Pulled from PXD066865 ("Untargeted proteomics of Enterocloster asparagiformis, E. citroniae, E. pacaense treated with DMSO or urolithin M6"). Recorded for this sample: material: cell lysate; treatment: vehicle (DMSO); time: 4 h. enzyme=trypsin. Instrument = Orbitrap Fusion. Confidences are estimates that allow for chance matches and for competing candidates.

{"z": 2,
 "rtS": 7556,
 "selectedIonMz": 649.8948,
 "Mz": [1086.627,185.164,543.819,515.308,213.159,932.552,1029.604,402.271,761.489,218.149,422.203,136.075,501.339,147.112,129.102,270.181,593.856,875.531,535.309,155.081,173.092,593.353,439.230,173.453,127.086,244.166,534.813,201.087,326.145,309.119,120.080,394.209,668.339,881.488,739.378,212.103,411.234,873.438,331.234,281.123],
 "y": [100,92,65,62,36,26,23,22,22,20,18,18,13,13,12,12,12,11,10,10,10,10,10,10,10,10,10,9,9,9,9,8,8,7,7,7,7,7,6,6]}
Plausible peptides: {"IVGPGNIFVALAK": "confident"}
Molecular formula: C62H103N15O15
Monoisotopic mass: 1297.7758 Da
Mass error: -0.6 ppm
Share of listed intensity explained: 80%
Bond coverage: 11 of 12
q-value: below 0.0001
Fragment ions:
120.080 immonium F
127.086 int GP-CO
129.102 y1-H2O+
147.112 y1+
155.081 int GP
185.164 a2+
212.103 int GPG
213.159 b2+
218.149 y2+
270.181 b3+
326.145 int GPGN
331.234 y3+
402.271 y4+
501.339 y5+
515.308 y10++
535.309 y11-NH3++
543.819 y11++
593.353 y12++
593.856 y12++ isotope
761.489 y7+
875.531 y8+
932.552 y9+
1029.604 y10+
1086.627 y11+